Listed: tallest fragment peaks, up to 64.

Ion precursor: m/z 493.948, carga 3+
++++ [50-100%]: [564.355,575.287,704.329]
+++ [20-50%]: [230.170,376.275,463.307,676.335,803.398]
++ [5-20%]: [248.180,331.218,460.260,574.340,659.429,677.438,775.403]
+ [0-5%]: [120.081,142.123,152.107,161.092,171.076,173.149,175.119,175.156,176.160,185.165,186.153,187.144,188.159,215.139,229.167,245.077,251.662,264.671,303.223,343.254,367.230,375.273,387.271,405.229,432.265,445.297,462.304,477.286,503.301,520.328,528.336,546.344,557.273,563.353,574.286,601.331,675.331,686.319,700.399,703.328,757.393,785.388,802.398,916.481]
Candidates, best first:
- (tmt)-TEDEVLTSK(tmt) (confidence 99%)
PTMs: a TMT 6/10/11-plex tag on the N-terminus and a TMT 6/10/11-plex tag on K9
Chemical formula: C58[13C]8H112N12[15N]2O23
Explained intensity: 86%
Bond coverage: 8 of 8
Species: Homo sapiens
Observed mass: 1478.822 Da
Order taken from the database: none
What each peak is:
376.28: y1
463.31: y2
564.36: y3
677.44: y4
331.22: b1
460.26: b2
575.29: b3
704.33: b4
803.40: b5
916.48: b6
445.30: y2-H2O
546.34: y3-H2O
659.43: y4-H2O
557.27: b3-H2O
686.32: b4-H2O
785.39: b5-H2O
303.22: a1
432.27: a2
676.34: a4
775.40: a5
187.14: internal LT-CO
215.14: internal LT
245.08: internal ED
230.17: tag ion

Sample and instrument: Material from Homo sapiens was analysed. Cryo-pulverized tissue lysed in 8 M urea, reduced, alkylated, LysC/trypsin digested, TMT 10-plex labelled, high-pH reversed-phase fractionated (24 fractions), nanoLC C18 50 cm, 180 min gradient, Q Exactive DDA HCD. Conditions of this sample: material: lung tissue; clinical group: never-smoker lung adenocarcinoma without EGFR or ALK alteration; extract: tryptic peptides, high-pH reversed-phase fraction, global proteome; fraction: 18. The enzyme used for digestion was trypsin. Precursors were fragmented using HCD; instrument: Q Exactive.